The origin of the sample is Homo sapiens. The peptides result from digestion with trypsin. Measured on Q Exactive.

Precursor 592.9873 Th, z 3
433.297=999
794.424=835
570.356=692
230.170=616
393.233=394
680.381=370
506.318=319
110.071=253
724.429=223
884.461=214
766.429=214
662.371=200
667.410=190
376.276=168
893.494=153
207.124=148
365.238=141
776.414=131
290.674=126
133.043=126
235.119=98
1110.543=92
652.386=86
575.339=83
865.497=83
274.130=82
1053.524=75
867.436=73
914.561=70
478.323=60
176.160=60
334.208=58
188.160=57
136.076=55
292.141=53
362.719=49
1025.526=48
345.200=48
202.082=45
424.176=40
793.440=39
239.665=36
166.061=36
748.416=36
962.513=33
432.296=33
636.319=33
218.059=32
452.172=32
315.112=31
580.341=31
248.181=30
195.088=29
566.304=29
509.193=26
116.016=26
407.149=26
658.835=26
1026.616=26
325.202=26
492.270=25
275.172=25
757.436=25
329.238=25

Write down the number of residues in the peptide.
It contains 12 residues.

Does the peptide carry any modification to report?
Yes. Reportable: a TMT 6/10/11-plex tag on the N-terminus, carbamidomethylation on C7 and a TMT 6/10/11-plex tag on K12.

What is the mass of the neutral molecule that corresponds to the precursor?
Applying (m/z − 1.00728) × 3 yields 1775.940 Da.

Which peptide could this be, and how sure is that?
1) [TMT6plex]-YISSNVC[Carbamidomethyl]GPHGK[TMT6plex]	near certain, 99%

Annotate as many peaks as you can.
{"immonium H": 110.071, "immonium C(cam)": 133.043, "immonium Y": 136.076, "internal HG": 195.088, "internal SN": 202.082, "internal PH-CO": 207.124, "internal C[Carbamidomethyl]G": 218.059, "tag ion": 230.170, "internal PH": 235.119, "internal GPH": 292.141, "internal C[Carbamidomethyl]GP": 315.112, "y4²⁺": 334.208, "y5²⁺": 362.719, "a1": 365.238, "y1": 376.276, "b1": 393.233, "y2": 433.297, "internal C[Carbamidomethyl]GPH": 452.172, "a2": 478.323, "y7²⁺": 492.270, "b2": 506.318, "y3": 570.356, "b3-H2O": 575.339, "y10²⁺": 636.319, "a4": 652.386, "b4-H2O": 662.371, "y4": 667.410, "b4": 680.381, "y5": 724.429, "a5": 766.429, "b5-H2O": 776.414, "b5": 794.424, "a6": 865.497, "y6-NH3": 867.436, "y6": 884.461, "b6": 893.494, "a7": 1025.526, "b7": 1053.524, "b8": 1110.543}